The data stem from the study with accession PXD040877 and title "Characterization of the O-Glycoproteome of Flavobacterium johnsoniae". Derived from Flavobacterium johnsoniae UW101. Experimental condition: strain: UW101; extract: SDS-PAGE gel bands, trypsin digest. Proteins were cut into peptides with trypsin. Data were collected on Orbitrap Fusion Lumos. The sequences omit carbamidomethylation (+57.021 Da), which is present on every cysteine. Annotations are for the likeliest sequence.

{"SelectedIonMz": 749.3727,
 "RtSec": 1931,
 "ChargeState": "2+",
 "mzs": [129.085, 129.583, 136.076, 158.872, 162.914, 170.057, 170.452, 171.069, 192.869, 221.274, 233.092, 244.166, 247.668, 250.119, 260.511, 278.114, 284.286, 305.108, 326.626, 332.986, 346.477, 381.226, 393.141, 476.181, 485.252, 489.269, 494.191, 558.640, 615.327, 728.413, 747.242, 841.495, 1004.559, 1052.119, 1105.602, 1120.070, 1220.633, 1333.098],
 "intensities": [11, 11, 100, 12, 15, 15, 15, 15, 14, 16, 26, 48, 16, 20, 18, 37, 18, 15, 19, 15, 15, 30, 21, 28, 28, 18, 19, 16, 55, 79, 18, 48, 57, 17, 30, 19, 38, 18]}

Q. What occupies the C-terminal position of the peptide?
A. Lysine [K].

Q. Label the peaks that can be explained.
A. {"y2": 244.166, "y3": 381.226, "y5": 615.327, "y6": 728.413, "y7": 841.495, "y8": 1004.559, "y9": 1105.602, "y10": 1220.633, "b2": 278.114, "b3": 393.141, "b4": 494.191, "b4-H2O": 476.181, "a2": 250.119, "internal-ISFH": 485.252, "Imm-Y": 136.076}

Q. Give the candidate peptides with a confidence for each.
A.
#1 YNDTYIISFHPK (confidence 99%)